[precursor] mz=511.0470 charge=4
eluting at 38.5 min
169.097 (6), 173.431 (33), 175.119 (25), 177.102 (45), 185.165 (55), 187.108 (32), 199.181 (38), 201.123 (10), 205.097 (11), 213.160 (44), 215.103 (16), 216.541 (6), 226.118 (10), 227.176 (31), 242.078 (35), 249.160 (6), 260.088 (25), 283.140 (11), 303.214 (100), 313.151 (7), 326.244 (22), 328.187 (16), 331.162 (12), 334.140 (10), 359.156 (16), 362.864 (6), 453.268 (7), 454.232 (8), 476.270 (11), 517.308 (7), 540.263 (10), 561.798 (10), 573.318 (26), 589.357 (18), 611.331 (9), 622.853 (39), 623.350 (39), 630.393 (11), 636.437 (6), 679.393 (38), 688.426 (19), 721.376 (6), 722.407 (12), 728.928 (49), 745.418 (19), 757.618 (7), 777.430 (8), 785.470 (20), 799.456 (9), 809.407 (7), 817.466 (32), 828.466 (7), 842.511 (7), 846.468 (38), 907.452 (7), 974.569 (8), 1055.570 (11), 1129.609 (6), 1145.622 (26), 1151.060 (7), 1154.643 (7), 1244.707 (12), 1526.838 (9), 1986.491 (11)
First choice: GSDVIIVLVGNKTDLVDKR
Estimated confidence: 99%
Other contenders: none
Mass error: +0.5 ppm
Bonds covered: 14 of 18
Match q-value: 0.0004
Protein match: Uncharacterized protein (BVRB_5g105780, A0A0J8CI10)
Residues: 112-130
Species: Beta vulgaris
Measured neutral mass: 2040.159 Da
Order not shown by the fragments: G1-D3, G10-N11, V16-D17
Explained peaks:
- y1, 175.119
- internal-VI-CO, 185.165
- internal-DV-CO, 187.108
- internal-II-CO, 199.181
- internal-VI, 213.160
- internal-DV, 215.103
- internal-II, 227.176
- b3-H2O, 242.078
- b3, 260.088
- y2, 303.214
- internal-VII, 326.244
- internal-DVI, 328.187
- a4, 331.162
- b4, 359.156
- y12+++, 453.268
- b5-H2O, 454.232
- y4, 517.308
- y10++, 573.318
- b12-H2O++, 589.357
- y11++, 622.853
- y11++ M+1, 623.350
- y5, 630.393
- y12++, 679.393
- y13++, 728.928
- y6, 745.418
- y14++, 785.470
- y7-H2O, 828.466
- y7, 846.468
- y8, 974.569
- y10, 1145.622
- y11, 1244.707

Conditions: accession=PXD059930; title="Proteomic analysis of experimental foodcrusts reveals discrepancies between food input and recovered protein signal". Foodcrust extracted in 6 M GuHCl, reduced/alkylated (TCEP/CAA), SP3 bead clean-up, trypsin digestion, C18 ZipTip desalting; nanoLC C18 on Orbitrap Fusion, positive mode DDA top12, HCD. The proteins underwent trypsin digestion. MS/MS on Orbitrap Fusion, fragmentation by HCD.